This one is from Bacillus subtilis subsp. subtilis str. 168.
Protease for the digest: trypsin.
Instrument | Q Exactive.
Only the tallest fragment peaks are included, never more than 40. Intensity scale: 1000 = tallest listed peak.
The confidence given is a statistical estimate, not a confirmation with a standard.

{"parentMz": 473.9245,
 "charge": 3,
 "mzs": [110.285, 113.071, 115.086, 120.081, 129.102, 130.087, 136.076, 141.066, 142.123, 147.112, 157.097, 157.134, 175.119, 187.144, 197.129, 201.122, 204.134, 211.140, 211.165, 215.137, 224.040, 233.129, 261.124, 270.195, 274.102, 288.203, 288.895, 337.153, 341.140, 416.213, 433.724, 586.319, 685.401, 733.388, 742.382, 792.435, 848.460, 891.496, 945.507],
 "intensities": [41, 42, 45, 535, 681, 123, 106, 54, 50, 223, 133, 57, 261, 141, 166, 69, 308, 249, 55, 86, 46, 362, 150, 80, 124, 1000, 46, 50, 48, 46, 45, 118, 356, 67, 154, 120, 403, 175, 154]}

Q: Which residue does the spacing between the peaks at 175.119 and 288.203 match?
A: Observed difference: 113.084. Matching residue: leucine or isoleucine (L/I). Residue mass: 113.084.

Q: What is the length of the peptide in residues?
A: Length: 13 residues.

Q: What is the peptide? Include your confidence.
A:
* VGTDGVVNKFDIR (99%)

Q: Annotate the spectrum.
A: 120.08 (imm. F); 129.10 (a2); 157.10 (b2); 175.12 (y1); 274.10 (int. GTD); 288.20 (y2); 792.44 (y6); 891.50 (y7)

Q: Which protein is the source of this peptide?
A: S-ribosylhomocysteine lyase (luxS, O34667), residues 27 to 39.

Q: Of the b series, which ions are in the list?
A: b2.